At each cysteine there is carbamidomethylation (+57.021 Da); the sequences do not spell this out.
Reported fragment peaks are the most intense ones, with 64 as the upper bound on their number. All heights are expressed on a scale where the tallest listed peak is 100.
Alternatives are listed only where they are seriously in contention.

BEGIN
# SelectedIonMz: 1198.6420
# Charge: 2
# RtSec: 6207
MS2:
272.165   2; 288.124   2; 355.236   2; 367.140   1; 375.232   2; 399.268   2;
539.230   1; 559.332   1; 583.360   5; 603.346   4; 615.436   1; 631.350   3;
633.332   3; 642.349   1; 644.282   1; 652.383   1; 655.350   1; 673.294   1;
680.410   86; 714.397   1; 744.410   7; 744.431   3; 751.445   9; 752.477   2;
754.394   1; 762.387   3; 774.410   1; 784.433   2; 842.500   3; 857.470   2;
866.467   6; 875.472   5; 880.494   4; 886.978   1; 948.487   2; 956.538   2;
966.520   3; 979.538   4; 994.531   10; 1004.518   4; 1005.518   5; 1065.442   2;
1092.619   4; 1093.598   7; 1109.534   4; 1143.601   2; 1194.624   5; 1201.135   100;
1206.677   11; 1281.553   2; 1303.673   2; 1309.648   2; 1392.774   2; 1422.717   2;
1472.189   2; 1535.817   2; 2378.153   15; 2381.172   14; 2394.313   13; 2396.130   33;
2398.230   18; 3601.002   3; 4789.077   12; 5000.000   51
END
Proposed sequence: GLAIFELMEWIVNEAPPTLPR
Probability: 99%
Competing matches: none
Modified residues: none | Formula: C112H174N26O30S | Mass error: +3.5 ppm | Explained intensity: 31% | Bonds covered: 12 of 20 | Observed mass: 2395.269 Da | Residues the ladder does not order: G1-I4, F5-E6, P17-R21
Fragment annotation: 355.236 [b4] | 583.360 [y5] | 631.350 [b6] | 680.410 [y6] | 744.431 [b7] | 751.445 [y7] | 857.470 [b8-H2O] | 875.472 [b8] | 880.494 [y8] | 994.531 [y9] | 1004.518 [b9] | 1005.518 [b9 isotope] | 1093.598 [y10] | 1206.677 [y11] | 1303.673 [b11] | 1392.774 [y12]

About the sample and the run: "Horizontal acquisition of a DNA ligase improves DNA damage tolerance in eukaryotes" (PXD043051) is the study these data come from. Species of origin: Adineta vaga. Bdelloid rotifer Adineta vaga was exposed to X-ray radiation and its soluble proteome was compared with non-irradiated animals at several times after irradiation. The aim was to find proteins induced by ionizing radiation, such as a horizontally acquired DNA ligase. The enzyme used for digestion was trypsin. The peptides were measured on timsTOF Pro.